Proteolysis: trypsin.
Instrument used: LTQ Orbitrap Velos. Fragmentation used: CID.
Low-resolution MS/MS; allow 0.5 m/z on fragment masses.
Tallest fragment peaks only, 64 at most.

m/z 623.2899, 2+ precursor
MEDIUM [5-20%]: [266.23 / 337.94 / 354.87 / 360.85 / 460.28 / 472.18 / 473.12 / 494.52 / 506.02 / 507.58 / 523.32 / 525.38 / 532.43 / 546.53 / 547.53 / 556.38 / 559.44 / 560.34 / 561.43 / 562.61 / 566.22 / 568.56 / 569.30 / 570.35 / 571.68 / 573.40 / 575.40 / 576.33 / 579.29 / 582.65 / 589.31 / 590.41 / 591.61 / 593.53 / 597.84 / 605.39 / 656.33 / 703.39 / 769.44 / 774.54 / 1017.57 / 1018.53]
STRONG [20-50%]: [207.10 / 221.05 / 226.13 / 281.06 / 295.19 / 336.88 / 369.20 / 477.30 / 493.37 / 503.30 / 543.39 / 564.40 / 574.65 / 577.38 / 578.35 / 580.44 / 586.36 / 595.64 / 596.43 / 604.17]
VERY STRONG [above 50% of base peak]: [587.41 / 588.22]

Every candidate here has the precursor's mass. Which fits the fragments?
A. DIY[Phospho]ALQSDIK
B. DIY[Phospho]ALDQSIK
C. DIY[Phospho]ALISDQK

C, which is DIY[Phospho]ALISDQK. b and y ions matched: 9 for A, 9 for B and 11 for C.

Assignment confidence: near certain
Fragment ions: {"477.30": "y4+", "543.39": "b4+", "590.41": "y5+", "472.18": "b3+", "774.54": "y7+", "769.44": "b6+", "1017.57": "y8+", "460.28": "y4-NH3+", "573.40": "y5-NH3+", "525.38": "b4-H2O+", "656.33": "b5+", "703.39": "y6+"}